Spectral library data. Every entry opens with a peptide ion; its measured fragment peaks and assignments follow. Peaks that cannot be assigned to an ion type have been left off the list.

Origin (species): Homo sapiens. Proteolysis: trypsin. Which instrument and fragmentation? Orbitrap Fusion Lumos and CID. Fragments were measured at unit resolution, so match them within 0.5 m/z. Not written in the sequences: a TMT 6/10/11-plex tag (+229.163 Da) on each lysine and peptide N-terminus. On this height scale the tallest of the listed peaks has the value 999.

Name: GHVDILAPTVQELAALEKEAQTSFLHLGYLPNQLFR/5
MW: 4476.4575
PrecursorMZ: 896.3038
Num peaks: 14
319.89 316 b4++
376.44 442 b5++
432.97 544 b6++
468.53 566 b7++
638.34 255 b4
751.48 144 b5
864.54 190 b6
865.55 86 b6 isotope
935.60 745 b7
936.53 281 b7 isotope
1058.80 999 y18-H2O++
1107.54 150 y9
1108.56 91 y9 isotope
1243.50 571 y31+++
Posterior probability: 99%

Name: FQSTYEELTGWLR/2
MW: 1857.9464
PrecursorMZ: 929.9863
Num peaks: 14
377.23 293 b1
505.31 403 b2
745.41 660 y6
856.25 522 b5
874.43 578 y7
921.15 776 precursor-H2O++
985.44 788 b6
1003.53 331 y8
1114.50 999 b7
1166.55 450 y9
1227.55 525 b8
1267.61 438 y10
1354.60 802 y11
1482.70 688 y12
Posterior probability: 99%

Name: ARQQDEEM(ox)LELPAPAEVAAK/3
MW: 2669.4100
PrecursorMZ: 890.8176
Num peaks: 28
376.29 48 y1
414.87 54 b5++
447.38 76 y2
518.40 103 y3
542.04 123 y9++
543.95 38 b7++
598.56 43 y10++
617.45 98 y4
673.93 62 b9++
738.59 499 b10++
746.52 53 y5
795.16 999 b11++
817.53 40 y6
828.40 42 b5
843.35 49 b12++
879.20 254 b13++
914.51 310 y7
915.54 117 y7 isotope
963.19 57 b15++
985.59 41 y8
1027.78 110 b16++
1082.66 618 y9
1083.65 265 y9 isotope
1195.68 67 y10
1196.75 45 y10 isotope
1475.70 33 b10
1588.77 116 b11
1589.82 80 b11 isotope
Posterior probability: 99%